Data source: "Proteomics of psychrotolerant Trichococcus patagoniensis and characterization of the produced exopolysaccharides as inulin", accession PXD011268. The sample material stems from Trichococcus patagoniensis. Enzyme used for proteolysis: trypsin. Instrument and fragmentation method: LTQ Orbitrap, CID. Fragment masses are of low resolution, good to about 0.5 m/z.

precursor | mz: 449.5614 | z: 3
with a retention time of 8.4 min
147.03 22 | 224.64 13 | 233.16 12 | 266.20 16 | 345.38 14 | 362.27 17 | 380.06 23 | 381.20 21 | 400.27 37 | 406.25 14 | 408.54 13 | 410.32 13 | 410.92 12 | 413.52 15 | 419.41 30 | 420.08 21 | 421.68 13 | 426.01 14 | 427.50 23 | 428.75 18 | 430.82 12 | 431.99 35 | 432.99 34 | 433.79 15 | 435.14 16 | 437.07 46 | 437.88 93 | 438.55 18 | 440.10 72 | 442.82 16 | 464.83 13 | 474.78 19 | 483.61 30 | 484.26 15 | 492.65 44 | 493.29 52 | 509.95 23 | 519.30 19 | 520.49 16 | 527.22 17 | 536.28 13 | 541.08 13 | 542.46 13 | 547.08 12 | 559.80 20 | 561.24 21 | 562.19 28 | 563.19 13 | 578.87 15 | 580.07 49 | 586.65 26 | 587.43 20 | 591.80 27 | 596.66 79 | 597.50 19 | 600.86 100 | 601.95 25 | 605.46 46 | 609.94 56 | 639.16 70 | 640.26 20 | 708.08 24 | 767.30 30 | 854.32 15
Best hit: HQNISKEEAYK
ID confidence: 0.99
PTMs: none | Elemental formula: C58H91N17O20 | Intensity explained: 31% | Cleavages seen: 9 of 10 | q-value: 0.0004 | Protein match: Oligopeptide transport system ATP-binding protein (C8U37_10837, A0A2T5IKZ8) | Organism: Trichococcus patagoniensis | Precursor neutral mass: 1345.662 Da
Interpreted peaks:
  147.03 y1
  266.20 b2
  380.06 b3
  427.50 y7^2+
  483.61 b8^2+
  493.29 b4
  519.30 b9^2+
  541.08 y9^2+
  580.07 b5
  600.86 b10^2+
  605.46 y10^2+
  639.16 y5
  640.26 y5 13C
  767.30 y6
  854.32 y7